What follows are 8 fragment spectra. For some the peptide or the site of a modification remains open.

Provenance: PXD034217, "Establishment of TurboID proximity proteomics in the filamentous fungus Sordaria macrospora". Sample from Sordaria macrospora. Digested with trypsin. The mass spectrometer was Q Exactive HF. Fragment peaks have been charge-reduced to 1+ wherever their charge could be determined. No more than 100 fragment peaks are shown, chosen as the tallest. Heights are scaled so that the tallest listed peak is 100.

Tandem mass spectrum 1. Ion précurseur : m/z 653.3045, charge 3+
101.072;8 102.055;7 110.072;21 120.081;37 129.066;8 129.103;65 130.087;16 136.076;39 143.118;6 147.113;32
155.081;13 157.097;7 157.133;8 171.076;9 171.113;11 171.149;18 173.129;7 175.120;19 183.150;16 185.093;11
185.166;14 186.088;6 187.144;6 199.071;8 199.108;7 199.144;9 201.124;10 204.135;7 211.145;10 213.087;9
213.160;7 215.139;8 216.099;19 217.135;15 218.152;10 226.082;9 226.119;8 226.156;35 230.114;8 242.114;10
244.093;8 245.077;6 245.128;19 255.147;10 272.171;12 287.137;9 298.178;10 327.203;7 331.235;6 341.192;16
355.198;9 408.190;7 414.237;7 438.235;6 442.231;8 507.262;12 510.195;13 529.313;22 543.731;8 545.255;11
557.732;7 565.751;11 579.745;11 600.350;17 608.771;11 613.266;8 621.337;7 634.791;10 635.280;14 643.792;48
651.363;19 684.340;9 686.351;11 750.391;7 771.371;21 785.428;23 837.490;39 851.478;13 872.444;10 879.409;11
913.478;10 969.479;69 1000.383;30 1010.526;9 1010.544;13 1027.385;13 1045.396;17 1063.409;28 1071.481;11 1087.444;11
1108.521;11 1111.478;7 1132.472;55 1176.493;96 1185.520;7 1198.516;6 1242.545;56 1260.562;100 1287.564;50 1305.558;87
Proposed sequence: EDLSGDGSGEPGAGGAAGSLPR via the M+1 peak
Probability: 90%
Calculated mass: 1955.8821 Da | Neutral mass: 1956.892 Da (M+1 peak)
What each peak is: 102.06 is a1; 175.12 is y1; 245.08 is b2; 255.15 is y2-NH3; 272.17 is y2; 529.31 is y5; 600.35 is y6; 785.43 is y9; 913.48 is y11; 1010.54 is y12

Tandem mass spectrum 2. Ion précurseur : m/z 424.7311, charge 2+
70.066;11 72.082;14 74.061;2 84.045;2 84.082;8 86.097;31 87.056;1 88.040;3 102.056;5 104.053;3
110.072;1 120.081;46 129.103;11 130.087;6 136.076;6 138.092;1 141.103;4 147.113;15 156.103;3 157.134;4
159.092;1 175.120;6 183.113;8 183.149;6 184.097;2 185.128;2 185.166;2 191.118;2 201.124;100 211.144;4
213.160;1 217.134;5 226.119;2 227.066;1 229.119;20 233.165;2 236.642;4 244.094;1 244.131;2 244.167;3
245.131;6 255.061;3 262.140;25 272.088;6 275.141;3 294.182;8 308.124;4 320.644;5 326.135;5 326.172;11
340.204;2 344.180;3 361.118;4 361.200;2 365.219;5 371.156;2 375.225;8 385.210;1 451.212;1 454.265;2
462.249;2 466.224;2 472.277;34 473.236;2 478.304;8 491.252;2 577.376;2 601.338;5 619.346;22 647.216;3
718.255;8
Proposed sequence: DLFPLDK via the M+1 peak
Probability: 80%
Neutral mass: 847.448 Da (M+1 peak)
What each peak is: 70.07 is P immonium; 84.08 is K-NH3 immonium; 86.10 is L/I immonium; 88.04 is a1; 120.08 is F immonium; 129.10 is y1-H2O; 130.09 is y1-NH3; 147.11 is y1; 183.15 is internal PL-CO; 201.12 is a2; 211.14 is internal PL; 217.13 is internal FP-CO; 229.12 is b2; 236.64 is y4 2+; 244.13 is y2-H2O; 245.13 is internal FP; 262.14 is y2; 326.17 is internal PLD; 375.23 is y3; 454.27 is y4-H2O; 472.28 is y4; 473.24 is b4; 601.34 is y5-H2O; 619.35 is y5

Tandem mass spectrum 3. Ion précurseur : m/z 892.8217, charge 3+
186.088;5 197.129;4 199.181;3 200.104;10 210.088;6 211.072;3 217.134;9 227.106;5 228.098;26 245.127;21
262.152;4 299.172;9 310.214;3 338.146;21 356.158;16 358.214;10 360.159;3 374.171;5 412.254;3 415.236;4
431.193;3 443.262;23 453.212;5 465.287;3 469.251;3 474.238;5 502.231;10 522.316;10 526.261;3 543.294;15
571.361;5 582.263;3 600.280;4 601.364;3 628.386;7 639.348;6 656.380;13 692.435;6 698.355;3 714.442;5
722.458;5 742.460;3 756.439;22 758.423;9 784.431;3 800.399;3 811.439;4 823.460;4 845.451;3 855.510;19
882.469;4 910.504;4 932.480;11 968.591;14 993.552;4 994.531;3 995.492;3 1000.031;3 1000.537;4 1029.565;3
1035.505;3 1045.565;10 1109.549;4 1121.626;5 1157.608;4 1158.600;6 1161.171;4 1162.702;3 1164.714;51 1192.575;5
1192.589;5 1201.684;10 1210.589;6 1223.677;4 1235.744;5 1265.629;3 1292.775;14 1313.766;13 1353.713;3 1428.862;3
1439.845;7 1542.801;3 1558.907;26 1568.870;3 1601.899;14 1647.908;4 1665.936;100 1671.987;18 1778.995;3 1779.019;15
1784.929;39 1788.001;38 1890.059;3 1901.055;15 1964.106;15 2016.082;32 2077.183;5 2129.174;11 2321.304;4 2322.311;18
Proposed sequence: [Formyl]-QAQPFLGQLPEFGAPVIVGQKPAQK
Probability: 90%
Calculated mass: 2675.4435 Da | Precursor error: -0.1 ppm | Neutral mass: 2675.443 Da
What each peak is: 186.09 is internal GQ; 197.13 is internal PV; 200.10 is a2; 210.09 is b2-H2O; 211.07 is b2-NH3; 217.13 is internal PF-CO; 228.10 is b2; 245.13 is internal PF; 299.17 is internal LGQ; 310.21 is internal PVI; 338.15 is b3-H2O; 356.16 is b3; 358.21 is internal PFL; 374.17 is internal PEF; 412.25 is internal LGQL; 415.24 is internal PFLG; 431.19 is internal PEFG; 443.26 is y4; 453.21 is b4; 502.23 is internal PEFGA; 543.29 is internal PFLGQ; 571.36 is y5; 582.26 is b5-H2O; 600.28 is b5; 656.38 is internal PFLGQL; 756.44 is y7; 855.51 is y8; 968.59 is y9; 1157.61 is b22-NH3 2+; 1161.17 is y22 2+; 1164.71 is y11; 1235.74 is y12; 1292.78 is y13; 1439.85 is y14; 1568.87 is y15; 1665.94 is y16; 1779.02 is y17; 1890.06 is y18-NH3; 1964.11 is y19; 2077.18 is y20; 2321.30 is y22

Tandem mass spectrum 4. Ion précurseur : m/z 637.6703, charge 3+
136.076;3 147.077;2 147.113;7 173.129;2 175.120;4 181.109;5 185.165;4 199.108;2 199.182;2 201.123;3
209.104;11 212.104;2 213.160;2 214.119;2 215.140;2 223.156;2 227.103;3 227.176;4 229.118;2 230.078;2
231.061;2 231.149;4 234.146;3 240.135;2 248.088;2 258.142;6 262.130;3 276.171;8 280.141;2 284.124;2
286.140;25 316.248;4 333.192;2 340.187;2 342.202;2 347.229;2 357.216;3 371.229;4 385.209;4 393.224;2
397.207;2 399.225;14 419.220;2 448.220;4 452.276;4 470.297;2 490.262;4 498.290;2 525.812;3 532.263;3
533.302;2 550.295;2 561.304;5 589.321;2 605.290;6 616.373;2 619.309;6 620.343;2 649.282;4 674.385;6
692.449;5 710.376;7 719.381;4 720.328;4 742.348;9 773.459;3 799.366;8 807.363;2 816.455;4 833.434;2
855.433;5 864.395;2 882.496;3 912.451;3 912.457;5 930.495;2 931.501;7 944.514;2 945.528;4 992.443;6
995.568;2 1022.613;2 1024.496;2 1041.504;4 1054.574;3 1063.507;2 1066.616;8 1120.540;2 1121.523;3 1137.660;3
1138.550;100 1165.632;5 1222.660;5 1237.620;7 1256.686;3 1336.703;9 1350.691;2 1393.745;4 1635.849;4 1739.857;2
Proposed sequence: FKGDIIVPELH[Carbamidomethyl]DASGQK
Probability: 40%
Close rivals: FKGDIIVPE[Carbamidomethyl]LHDASGQK 30%
Positional isomers that this scan does not fully resolve.
Neutral mass: 1909.989 Da
What each peak is for the first candidate: 147.11 is y1; 185.17 is internal IV-CO; 199.11 is internal PE-CO; 199.18 is internal II-CO; 201.12 is internal DI-CO; 213.16 is internal IV; 227.10 is internal PE; 227.18 is internal II; 229.12 is internal DI; 258.14 is y2-NH3; 276.17 is b2; 286.14 is internal GDI; 333.19 is b3; 340.19 is internal PEL; 342.20 is internal DII; 399.23 is internal GDII; 419.22 is y4; 448.22 is b4; 490.26 is y5; 561.30 is b5; 605.29 is y6; 619.31 is y11 2+; 674.39 is b6; 720.33 is internal PELH[Carbamidomethyl]DA; 773.46 is b7; 799.37 is y7; 912.45 is y8; 1041.50 is y9; 1120.54 is y10-H2O; 1121.52 is y10-NH3; 1138.55 is y10; 1237.62 is y11; 1350.69 is y12; 1635.85 is y15

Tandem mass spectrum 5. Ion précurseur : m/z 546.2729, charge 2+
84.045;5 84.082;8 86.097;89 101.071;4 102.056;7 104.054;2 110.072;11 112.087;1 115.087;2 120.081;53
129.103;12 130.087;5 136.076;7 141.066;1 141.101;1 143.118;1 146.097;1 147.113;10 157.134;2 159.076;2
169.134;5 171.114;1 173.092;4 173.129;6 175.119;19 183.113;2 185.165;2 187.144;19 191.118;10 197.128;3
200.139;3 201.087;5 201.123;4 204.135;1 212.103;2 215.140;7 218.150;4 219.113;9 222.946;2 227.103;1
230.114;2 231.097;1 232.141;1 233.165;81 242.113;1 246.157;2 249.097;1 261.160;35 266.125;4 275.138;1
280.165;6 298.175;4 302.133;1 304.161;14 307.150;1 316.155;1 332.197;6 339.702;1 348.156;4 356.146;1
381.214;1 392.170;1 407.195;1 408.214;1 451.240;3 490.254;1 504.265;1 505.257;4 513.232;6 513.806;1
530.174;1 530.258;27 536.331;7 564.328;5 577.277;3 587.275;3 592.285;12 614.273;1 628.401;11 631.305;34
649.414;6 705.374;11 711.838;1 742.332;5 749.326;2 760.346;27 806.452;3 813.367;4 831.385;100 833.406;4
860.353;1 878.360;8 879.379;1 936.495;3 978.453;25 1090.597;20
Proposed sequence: IFAETPEER
Probability: 99%
Calculated mass: 1090.5295 Da | Precursor error: +1.6 ppm | Neutral mass: 1090.531 Da
What each peak is: 84.05 is E-H2O immonium; 86.10 is L/I immonium; 102.06 is E immonium; 112.09 is R-NH3 immonium; 120.08 is F immonium; 173.09 is internal AE-CO; 175.12 is y1; 191.12 is internal FA-CO; 201.09 is internal AE; 219.11 is internal FA; 227.10 is internal PE; 231.10 is internal ET; 233.17 is a2; 261.16 is b2; 302.13 is internal AET; 304.16 is y2; 307.15 is y5-H2O 2+; 316.16 is y5 2+; 332.20 is b3; 348.16 is internal FAE; 356.15 is internal PEE; 407.20 is y7-H2O 2+; 513.23 is y4-NH3; 530.26 is y4; 614.27 is y5-NH3; 631.31 is y5; 742.33 is y6-H2O; 760.35 is y6; 813.37 is y7-H2O; 831.39 is y7; 978.45 is y8

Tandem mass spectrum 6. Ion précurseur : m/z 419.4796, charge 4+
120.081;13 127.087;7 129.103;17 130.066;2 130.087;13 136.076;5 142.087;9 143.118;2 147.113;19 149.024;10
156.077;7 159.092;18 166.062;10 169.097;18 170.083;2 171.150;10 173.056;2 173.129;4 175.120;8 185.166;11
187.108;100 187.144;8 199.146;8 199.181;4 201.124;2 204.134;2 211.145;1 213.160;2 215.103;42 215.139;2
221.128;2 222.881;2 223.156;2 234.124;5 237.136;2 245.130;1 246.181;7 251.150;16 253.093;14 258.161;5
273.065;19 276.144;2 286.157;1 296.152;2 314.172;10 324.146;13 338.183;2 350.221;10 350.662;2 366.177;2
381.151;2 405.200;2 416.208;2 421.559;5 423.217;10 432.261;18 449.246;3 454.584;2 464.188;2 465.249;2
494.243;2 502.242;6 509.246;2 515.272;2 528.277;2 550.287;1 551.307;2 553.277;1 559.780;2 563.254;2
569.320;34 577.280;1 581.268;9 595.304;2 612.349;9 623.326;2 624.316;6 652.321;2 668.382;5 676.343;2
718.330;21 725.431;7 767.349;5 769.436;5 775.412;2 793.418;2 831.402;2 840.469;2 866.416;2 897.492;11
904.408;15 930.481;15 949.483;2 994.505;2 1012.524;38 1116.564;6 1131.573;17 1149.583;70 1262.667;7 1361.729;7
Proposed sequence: VDVVIHN[Deamidated]GATVHWVK
Probability: 99%
Calculated mass: 1673.8889 Da | Precursor error: +0.2 ppm | Neutral mass: 1673.889 Da
What each peak is: 129.10 is y1-H2O; 130.09 is y1-NH3; 147.11 is y1; 159.09 is W immonium; 171.15 is internal VV-CO; 173.06 is internal N[Deamidated]G; 173.13 is internal TV-CO; 185.17 is internal VI-CO; 187.11 is a2; 199.15 is internal VV; 201.12 is internal TV; 213.16 is internal VI; 215.10 is b2; 223.16 is internal IH-CO; 237.14 is internal VH; 246.18 is y2; 251.15 is internal IH; 253.09 is internal HN[Deamidated]; 258.16 is internal WV-CO; 286.16 is internal WV; 296.15 is internal HW-CO; 314.17 is b3; 324.15 is internal HW; 338.18 is y9 3+; 350.22 is internal VIH; 366.18 is internal IHN[Deamidated]; 381.15 is internal HN[Deamidated]GA; 421.56 is y11 3+; 423.22 is internal VHW; 432.26 is y3; 449.25 is y8 2+; 454.58 is y12 3+; 465.25 is internal VIHN[Deamidated]; 551.31 is y4-H2O; 569.32 is y4; 623.33 is y11-NH3 2+; 668.38 is y5; 769.44 is y6; 840.47 is y7; 897.49 is y8; 994.51 is y9-H2O; 1012.52 is y9; 1131.57 is y10-H2O; 1149.58 is y10; 1262.67 is y11; 1361.73 is y12

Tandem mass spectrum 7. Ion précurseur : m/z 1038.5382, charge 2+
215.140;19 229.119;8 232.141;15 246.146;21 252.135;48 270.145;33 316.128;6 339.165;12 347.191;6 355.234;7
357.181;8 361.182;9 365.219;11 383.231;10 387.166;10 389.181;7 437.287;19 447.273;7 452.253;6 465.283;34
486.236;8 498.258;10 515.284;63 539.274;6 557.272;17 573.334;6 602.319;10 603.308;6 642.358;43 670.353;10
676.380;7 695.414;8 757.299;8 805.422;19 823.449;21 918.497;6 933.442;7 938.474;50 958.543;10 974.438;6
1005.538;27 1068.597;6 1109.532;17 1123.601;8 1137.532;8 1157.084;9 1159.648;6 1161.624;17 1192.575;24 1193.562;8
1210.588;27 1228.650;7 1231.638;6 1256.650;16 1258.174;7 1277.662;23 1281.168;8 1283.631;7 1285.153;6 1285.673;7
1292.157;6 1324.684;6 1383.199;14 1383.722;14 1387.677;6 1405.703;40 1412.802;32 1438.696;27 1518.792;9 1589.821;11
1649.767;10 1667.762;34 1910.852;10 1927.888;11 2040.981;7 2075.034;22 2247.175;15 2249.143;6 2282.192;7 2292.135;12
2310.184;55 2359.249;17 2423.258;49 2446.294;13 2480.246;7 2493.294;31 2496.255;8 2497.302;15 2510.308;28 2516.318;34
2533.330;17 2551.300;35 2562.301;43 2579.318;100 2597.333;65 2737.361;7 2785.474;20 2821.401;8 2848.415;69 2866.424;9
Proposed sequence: AVWEALEN[Deamidated]GVSLYPALEGR via the M+1 peak
Probability: 90%
Calculated mass: 2074.0371 Da | Neutral mass: 2075.062 Da (M+1 peak)
What each peak is: 232.14 is y2; 361.18 is y3; 486.24 is b4; 557.27 is b5; 642.36 is y6; 670.35 is b6; 805.42 is y7; 1005.54 is y9; 1161.62 is y11; 1387.68 is y13-H2O; 1405.70 is y13; 1518.79 is y14; 1589.82 is y15

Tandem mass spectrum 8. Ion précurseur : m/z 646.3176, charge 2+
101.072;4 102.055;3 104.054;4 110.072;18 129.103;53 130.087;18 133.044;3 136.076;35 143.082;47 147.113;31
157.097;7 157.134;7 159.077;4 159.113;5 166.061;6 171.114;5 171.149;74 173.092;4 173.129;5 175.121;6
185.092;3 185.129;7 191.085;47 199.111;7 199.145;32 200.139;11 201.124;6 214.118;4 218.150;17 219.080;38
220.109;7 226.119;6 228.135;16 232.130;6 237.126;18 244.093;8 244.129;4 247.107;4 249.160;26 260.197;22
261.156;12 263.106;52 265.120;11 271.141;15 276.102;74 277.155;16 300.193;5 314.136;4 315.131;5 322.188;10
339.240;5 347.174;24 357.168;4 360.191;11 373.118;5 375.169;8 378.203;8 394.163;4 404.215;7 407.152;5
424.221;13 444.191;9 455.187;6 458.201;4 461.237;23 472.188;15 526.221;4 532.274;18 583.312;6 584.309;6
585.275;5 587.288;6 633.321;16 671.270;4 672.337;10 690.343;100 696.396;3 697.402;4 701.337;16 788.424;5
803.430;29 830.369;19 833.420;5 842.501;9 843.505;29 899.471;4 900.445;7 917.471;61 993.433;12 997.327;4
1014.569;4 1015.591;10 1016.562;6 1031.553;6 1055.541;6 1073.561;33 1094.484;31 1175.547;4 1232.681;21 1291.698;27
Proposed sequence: SMGVNLGTAGGEAK
Probability: 99%
Calculated mass: 1290.6238 Da | Precursor error: -2.4 ppm | Neutral mass: 1290.621 Da
What each peak is: 102.06 is E immonium; 104.05 is M immonium; 129.10 is y1-H2O; 130.09 is y1-NH3; 147.11 is y1; 191.09 is a2; 200.14 is y2-H2O; 201.12 is y2-NH3; 218.15 is y2; 219.08 is b2; 244.09 is internal GGE; 271.14 is internal GVN; 276.10 is b3; 315.13 is internal AGGE; 347.17 is a4; 375.17 is b4; 404.22 is y4; 461.24 is y5; 472.19 is b5-NH3; 532.27 is y6; 585.28 is b6-NH3; 633.32 is y7; 672.34 is y8-H2O; 690.34 is y8; 803.43 is y9; 900.45 is y10-NH3; 917.47 is y10; 1055.54 is y12-H2O; 1073.56 is y12